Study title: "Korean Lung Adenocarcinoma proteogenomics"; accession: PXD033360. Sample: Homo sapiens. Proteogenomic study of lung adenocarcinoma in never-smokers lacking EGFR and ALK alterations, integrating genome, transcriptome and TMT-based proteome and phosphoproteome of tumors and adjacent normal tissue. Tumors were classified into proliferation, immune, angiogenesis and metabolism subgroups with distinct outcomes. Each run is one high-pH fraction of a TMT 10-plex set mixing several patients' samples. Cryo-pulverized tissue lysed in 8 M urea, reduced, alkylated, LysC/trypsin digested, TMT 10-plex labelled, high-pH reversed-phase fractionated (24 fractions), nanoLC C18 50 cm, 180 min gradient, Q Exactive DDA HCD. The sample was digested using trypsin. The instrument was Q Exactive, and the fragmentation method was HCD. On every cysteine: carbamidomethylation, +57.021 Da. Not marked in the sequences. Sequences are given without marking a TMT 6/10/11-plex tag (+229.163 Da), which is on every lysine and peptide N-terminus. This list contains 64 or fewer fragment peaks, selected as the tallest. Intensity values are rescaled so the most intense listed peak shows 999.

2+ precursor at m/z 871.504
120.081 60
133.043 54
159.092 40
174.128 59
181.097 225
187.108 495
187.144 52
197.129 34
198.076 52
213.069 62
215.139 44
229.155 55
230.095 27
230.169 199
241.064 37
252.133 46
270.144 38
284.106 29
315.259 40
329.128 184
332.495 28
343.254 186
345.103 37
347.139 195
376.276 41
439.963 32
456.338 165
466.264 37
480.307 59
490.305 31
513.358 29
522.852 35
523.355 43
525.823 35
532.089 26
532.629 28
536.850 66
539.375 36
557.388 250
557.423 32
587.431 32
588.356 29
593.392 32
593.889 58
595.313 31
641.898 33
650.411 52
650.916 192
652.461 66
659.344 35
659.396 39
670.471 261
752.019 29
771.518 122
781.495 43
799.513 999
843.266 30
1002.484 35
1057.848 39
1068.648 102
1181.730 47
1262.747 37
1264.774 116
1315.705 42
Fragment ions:
187.108 y2
347.139 y3
343.254 b1
456.338 b2
557.388 b3
670.471 b4
799.513 b5
1068.648 b8
1181.730 b9
329.128 y3-18
539.375 b3-18
652.461 b4-18
781.495 b5-18
1264.774 b10-18
315.259 a1
771.518 a5
187.144 int(LT-28)
197.129 int(LT-18)
215.139 int(LT)
252.133 int(PTA-18)
270.144 int(PTA)
133.043 imm C(cam)
230.169 cleaved tag
Peptide call: ILTLEPTALTICPA, almost certain
Molecular formula: C76[13C]4H137N16[15N]O23S
Explained intensity: 66%
From protein: Butyrophilin subfamily 3 member A1 (BTN3A1, O00481)
Location: 500-513
Species: Homo sapiens
Observed mass: 1740.993 Da